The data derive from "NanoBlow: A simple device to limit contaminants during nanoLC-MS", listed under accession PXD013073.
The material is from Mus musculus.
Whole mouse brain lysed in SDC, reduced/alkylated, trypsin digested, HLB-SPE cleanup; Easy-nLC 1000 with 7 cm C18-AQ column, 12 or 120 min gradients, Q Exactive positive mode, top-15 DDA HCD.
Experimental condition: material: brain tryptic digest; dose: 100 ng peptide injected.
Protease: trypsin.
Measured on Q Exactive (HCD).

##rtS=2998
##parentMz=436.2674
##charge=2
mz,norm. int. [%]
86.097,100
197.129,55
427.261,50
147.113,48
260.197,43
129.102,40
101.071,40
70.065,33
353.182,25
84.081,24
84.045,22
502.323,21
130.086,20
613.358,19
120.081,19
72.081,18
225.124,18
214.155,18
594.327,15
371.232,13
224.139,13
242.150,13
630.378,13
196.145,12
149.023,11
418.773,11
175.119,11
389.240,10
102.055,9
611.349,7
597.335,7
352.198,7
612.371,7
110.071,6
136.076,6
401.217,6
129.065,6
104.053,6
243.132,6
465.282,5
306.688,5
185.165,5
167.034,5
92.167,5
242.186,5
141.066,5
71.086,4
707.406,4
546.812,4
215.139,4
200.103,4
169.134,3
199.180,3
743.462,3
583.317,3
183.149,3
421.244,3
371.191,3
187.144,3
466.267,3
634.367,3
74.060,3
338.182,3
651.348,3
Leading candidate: QLQLELK
How sure: 99%
Alternative assignments: nothing close
Calculated monoisotopic mass: 870.5175 Da | Mass error: +3.2 ppm | Bonds covered: 6 of 6 | Organism: Mus musculus | Observed mass: 870.520 Da | Stretches of unproven order: none
Peak assignments: 84.045 immonium E-H2O, 84.081 immonium K-NH3, 86.097 immonium L/I, 101.071 a1, 102.055 immonium E, 129.102 y1-H2O, 130.086 y1-NH3, 147.113 y1, 214.155 a2, 215.139 int(LE-CO), 224.139 b2-H2O, 225.124 b2-NH3, 242.150 b2, 242.186 y2-H2O, 243.132 int(LE), 260.197 y2, 306.688 y5-H2O++, 352.198 b3-H2O, 353.182 b3-NH3, 371.191 int(QLE), 371.232 y3-H2O, 389.240 y3, 427.261 prec-H2O++, 465.282 b4-H2O, 466.267 b4-NH3, 502.323 y4, 594.327 b5-H2O, 612.371 y5-H2O, 613.358 y5-NH3, 630.378 y5, 707.406 b6-H2O, 743.462 y6